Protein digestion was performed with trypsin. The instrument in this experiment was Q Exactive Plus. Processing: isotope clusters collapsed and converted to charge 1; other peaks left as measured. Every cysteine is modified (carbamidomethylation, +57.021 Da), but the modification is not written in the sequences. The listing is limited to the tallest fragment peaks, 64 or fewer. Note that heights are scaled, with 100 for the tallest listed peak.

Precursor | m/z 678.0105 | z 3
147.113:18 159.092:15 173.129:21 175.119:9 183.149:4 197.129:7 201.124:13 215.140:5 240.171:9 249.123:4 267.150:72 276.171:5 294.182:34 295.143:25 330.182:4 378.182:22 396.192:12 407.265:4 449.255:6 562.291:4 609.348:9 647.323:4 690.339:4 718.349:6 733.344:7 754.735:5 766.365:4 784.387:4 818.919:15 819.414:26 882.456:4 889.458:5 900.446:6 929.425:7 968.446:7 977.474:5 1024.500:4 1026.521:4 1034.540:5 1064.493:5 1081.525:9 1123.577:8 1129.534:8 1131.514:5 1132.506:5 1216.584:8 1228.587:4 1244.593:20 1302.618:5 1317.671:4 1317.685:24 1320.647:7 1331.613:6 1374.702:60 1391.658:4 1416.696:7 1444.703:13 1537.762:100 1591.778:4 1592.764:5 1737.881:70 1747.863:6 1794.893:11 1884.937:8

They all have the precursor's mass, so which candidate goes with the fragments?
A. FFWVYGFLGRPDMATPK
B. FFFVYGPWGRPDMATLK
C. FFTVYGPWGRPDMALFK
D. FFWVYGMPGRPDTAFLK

Choose C, FFTVYGPWGRPDMALFK.

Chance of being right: 99%
Peak assignments:
m/z 147.11: y1
m/z 159.09: imm. W
m/z 173.13: int TV-CO
m/z 201.12: int TV
m/z 249.12: int FT
m/z 267.15: a2
m/z 276.17: y2-H2O
m/z 294.18: y2
m/z 295.14: b2
m/z 378.18: b3-H2O
m/z 396.19: b3
m/z 407.27: y3
m/z 609.35: y5
m/z 818.92: y14 2+
m/z 819.41: y14 2+ M+1
m/z 1034.54: y9
m/z 1317.67: y11
m/z 1374.70: y12
m/z 1537.76: y13
m/z 1737.88: y15
m/z 1884.94: y16